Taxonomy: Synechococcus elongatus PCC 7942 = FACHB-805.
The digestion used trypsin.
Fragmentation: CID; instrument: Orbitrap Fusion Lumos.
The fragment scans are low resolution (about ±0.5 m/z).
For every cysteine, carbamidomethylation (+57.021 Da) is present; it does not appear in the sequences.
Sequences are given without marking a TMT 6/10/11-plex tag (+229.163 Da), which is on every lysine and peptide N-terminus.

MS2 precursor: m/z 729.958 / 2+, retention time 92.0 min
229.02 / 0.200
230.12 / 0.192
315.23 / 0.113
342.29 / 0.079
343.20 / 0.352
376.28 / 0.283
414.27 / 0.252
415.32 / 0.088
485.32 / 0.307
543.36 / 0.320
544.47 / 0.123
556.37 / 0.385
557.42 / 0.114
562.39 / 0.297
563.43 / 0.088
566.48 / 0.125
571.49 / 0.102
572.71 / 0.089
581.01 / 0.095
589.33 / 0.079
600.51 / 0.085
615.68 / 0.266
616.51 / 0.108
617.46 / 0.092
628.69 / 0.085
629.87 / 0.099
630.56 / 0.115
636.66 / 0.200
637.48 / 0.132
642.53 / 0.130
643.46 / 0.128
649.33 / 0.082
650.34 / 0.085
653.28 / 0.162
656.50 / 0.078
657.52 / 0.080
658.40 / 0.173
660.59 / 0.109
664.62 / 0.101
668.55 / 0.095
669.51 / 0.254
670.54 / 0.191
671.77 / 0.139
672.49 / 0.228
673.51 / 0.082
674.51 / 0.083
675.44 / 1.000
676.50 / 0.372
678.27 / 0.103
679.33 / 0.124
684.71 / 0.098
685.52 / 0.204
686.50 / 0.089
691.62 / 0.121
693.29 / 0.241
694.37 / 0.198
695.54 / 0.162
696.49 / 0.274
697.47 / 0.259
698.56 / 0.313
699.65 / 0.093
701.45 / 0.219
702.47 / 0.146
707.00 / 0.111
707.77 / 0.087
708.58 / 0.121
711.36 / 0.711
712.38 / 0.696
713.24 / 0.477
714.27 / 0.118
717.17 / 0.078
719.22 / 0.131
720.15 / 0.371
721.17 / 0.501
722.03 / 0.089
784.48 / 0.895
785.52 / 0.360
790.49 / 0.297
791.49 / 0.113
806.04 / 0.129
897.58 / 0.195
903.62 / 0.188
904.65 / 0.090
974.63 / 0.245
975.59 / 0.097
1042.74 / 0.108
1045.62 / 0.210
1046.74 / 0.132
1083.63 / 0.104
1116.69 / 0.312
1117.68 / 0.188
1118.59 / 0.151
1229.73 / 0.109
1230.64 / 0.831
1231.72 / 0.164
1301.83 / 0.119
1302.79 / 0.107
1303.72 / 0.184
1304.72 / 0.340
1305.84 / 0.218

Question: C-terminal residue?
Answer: The residue is lysine (K).

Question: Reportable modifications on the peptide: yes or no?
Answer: No modifications to list.

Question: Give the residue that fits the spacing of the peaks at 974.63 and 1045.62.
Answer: The gap amounts to 70.99; the matching residue is alanine (A) at residue mass 71.04.

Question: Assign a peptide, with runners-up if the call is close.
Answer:
- LAAALDLWK [0.99]

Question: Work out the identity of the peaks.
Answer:
y3: 675.44
b6: 784.48
precursor-H2O²⁺: 721.17
b4: 556.37
y3 M+1: 676.50
b6 M+1: 785.52
b1: 343.20
y8: 1116.69
b3: 485.32
y4: 790.49
y2: 562.39
y1: 376.28
b5: 669.51
b2: 414.27
y6: 974.63
y7: 1045.62
b7: 897.58
y5: 903.62
y8 M+1: 1117.68
y3-NH3: 658.40
y7 M+1: 1046.74
b4 M+1: 557.42
a1: 315.23
y4 M+1: 791.49
b8: 1083.63
y6 M+1: 975.59
y5 M+1: 904.65
b2 M+1: 415.32
y2 M+1: 563.43
y3-H2O: 657.52

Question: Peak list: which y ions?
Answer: y1, y2, y3, y4, y5, y6, y7 and y8.

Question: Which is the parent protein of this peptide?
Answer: Ribulose bisphosphate carboxylase large chain (cbbL, Q31NB3), residues 452 to 460.

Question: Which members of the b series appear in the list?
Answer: b1, b2, b3, b4, b5, b6, b7 and b8.

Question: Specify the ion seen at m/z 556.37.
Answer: m/z 556.37 is identified as b4, representing the first 4 residues (LAAA), charge 1+.